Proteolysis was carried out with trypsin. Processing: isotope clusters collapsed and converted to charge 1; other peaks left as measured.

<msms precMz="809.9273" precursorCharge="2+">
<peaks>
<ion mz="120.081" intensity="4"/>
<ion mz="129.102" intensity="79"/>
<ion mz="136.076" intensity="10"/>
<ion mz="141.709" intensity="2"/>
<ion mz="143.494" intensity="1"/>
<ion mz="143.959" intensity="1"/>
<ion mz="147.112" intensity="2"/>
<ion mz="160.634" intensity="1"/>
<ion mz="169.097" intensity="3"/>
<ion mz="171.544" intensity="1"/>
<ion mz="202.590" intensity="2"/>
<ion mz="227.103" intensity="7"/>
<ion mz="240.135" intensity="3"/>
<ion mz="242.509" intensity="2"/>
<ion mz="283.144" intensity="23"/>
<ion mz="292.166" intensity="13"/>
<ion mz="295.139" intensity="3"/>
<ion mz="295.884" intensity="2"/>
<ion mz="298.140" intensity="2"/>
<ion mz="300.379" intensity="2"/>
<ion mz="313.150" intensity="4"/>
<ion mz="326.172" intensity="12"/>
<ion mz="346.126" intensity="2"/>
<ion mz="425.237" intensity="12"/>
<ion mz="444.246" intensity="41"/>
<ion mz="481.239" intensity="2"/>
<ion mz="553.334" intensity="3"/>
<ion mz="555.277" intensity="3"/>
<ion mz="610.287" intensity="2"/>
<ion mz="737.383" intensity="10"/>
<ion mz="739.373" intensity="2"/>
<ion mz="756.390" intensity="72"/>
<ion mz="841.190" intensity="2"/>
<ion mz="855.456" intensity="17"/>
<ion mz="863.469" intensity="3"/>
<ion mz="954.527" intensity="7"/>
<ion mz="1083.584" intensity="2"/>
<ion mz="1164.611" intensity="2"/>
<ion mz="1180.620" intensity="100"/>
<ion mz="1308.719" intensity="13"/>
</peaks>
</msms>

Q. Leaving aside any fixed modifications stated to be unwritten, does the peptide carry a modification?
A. No modification to report.

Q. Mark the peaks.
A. 147.112 y1+ +K | 444.246 y4+ +PAE | 756.390 y7+ +PSQ | 855.456 y8+ +V | 954.527 y9+ +V | 1083.584 y10+ +E | 1180.620 y11+ +P | 1308.719 y12+ +K | 863.469 b7+ | 129.102 y1-H2O+ | 555.277 y5-NH3+ | 739.373 y7-NH3+ | 283.144 a2+ | 169.097 internal PA | 227.103 internal PE | 292.166 internal YK | 295.139 internal PSQ-H2O | 298.140 internal PAE | 313.150 internal PSQ | 326.172 internal PEV | 425.237 internal PEVV | 481.239 internal PSQPA | 610.287 internal PSQPAE | 120.081 F immonium | 136.076 Y immonium

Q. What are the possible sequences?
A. FYKPEVVPSQPAEK
Conf.: 99%
Not ruled out: none